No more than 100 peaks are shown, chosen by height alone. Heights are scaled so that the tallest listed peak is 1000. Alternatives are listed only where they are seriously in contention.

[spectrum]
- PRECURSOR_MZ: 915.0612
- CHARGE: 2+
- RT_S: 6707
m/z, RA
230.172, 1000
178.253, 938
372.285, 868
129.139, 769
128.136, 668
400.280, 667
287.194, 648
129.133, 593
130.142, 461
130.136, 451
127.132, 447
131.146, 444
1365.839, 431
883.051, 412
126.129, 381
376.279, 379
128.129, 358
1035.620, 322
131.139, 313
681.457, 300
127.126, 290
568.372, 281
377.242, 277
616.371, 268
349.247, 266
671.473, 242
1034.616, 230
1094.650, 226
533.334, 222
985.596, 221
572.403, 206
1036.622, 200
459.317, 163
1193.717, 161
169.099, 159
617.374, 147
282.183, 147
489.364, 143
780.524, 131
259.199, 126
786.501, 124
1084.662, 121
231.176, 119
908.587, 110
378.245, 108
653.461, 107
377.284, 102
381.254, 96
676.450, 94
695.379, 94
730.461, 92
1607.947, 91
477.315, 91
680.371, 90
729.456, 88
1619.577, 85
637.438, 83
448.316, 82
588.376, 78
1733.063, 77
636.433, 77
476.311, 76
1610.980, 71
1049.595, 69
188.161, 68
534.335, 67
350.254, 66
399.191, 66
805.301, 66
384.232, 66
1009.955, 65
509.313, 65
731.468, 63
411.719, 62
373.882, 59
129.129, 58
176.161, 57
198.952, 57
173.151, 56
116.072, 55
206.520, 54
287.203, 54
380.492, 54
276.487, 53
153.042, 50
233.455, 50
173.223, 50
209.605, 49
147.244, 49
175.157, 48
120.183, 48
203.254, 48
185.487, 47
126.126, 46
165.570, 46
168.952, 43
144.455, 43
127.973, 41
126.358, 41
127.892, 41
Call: [TMT6plex]-GIPAIVGAADVLM[Oxidation]K[TMT6plex] (95%)
Molecular formula: C77[13C]8H147N17[15N]2O22S
Precursor mass error: +9.9 ppm
Bonds covered: 9 of 13
Protein's organism: Desulfitobacterium hafniense
Precursor neutral mass: 1828.108 Da
Cleavage: one end was not made by the enzyme
Fragment assignments: 376.279 -> y1 | 1049.595 -> y8 | 287.194 -> b1 | 400.280 -> b2 | 568.372 -> b4 | 681.457 -> b5 | 780.524 -> b6 | 908.587 -> b8 | 1094.650 -> b10 | 1193.717 -> b11 | 459.317 -> y2-CH4SO | 572.403 -> y3-CH4SO | 671.473 -> y4-CH4SO | 786.501 -> y5-CH4SO | 985.596 -> y8-CH4SO | 1084.662 -> y9-CH4SO | 1365.839 -> y12-CH4SO | 259.199 -> a1 | 372.285 -> a2 | 653.461 -> a5 | 282.183 -> int IPA | 381.254 -> int PAIV | 509.313 -> int PAIVGA | 230.172 -> tag ion | 126.126 -> reporter ion | 126.129 -> reporter ion | 127.126 -> reporter ion | 127.132 -> reporter ion | 128.129 -> reporter ion | 128.136 -> reporter ion | 129.129 -> reporter ion | 129.133 -> reporter ion | 129.139 -> reporter ion | 130.136 -> reporter ion | 130.142 -> reporter ion | 131.139 -> reporter ion | 131.146 -> reporter ion | 231.176 -> tag ion isotope | 377.284 -> y1 isotope

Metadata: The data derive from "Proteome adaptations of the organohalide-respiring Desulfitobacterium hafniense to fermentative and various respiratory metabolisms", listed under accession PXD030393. In terms of species, the sample is from Desulfitobacterium hafniense DCB-2. Sample details: strain: DCB-2; material: cells; extract: OFF-Gel peptide fraction; fraction: 07. The digestion used trypsin. The spectra come from Orbitrap Fusion Lumos, and fragmentation was by HCD.